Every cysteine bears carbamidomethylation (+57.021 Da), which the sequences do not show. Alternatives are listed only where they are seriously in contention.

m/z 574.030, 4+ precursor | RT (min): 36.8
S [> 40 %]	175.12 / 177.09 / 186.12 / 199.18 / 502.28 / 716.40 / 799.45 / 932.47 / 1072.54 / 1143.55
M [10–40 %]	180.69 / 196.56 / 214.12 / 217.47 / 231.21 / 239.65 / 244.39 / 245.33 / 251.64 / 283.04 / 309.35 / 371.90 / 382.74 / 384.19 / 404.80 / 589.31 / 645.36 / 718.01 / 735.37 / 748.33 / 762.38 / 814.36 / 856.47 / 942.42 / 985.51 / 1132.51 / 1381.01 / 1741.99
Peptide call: AASTRPQDEQHSEGPLSPVMR
Reliability: 0.90
Molecular formula: C94H153N31O34S | Monoisotopic mass: 2292.0917 Da | Explained intensity: 27% | Cleavages seen: 7 of 20 | Protein: Triokinase/FMN cyclase (TKFC, A0A671VJH6) | Location: 356-376 | Residues whose order the peaks leave open: A1-H11, P15-L16, P18-M20
Peak identities:
m/z 175.12: y(1)
m/z 251.64: y(4)²⁺
m/z 502.28: y(4)
m/z 589.31: y(5)
m/z 799.45: y(7)
m/z 856.47: y(8)
m/z 985.51: y(9)
m/z 1072.54: y(10)

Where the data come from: Biological source: Sparus aurata. Conditions of this sample: material: liver; trial: overcrowding; time: 54 days. The digestion used trypsin. The spectra were recorded on Q Exactive.